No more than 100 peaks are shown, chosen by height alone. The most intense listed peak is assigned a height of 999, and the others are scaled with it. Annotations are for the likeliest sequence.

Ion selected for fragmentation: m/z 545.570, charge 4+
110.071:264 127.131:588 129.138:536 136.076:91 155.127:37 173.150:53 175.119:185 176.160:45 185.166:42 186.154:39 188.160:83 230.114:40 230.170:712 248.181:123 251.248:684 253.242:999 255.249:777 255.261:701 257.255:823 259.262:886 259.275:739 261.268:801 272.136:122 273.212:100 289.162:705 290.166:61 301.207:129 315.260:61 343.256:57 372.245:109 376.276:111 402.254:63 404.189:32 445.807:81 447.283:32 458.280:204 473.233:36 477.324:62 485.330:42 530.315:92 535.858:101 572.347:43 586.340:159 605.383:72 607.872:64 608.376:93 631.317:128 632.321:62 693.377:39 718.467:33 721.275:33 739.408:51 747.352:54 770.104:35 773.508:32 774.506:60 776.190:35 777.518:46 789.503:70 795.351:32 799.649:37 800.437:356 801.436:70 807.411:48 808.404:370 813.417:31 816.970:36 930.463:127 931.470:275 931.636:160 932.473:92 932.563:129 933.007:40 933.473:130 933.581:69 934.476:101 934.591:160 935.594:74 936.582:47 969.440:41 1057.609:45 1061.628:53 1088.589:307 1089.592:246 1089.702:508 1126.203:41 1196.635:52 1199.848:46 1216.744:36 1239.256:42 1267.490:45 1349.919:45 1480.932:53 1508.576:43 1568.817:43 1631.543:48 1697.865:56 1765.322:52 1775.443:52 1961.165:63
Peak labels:
110.071 → Imm-H
127.131 → reporter
129.138 → reporter
136.076 → Imm-Y
230.170 → tag ion
273.212 → a1
301.207 → b1
376.276 → y1
402.254 → b2
473.233 → b6++
530.315 → b3
535.858 → y5-NH3++
693.377 → b4
808.404 → b5
816.970 → y9-NH3++
931.636 → y4
What it could be:
- (tmt)-ATQYDHFRPTK(tmt)K(tmt) (0.90)
Modified residues: a TMT 6/10/11-plex tag on the N-terminus, a TMT 6/10/11-plex tag on K11 and a TMT 6/10/11-plex tag on K12 | Calculated monoisotopic mass: 2178.2518 Da | Intensity explained: 20% | Bonds covered: 8 of 11 | Protein match: NADH dehydrogenase [ubiquinone] 1 beta subcomplex subunit 4 (MGAL_10B013006, A0A8B6D1E5) | Species: Mytilus galloprovincialis | Order not fixed by the main ion series: F7-R8, P9-K11

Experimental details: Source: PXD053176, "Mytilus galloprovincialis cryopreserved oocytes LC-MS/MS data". The sample material stems from Mytilus galloprovincialis. Recorded for this sample: material: oocytes; multiplexed conditions: seawater control, DMSO 1.5 M, ethylene glycol 1.5 M, each cryoprotectant with flash freezing or monitored slow freezing; fraction: 7. The proteins were cleaved with trypsin. Run on LTQ Orbitrap Elite.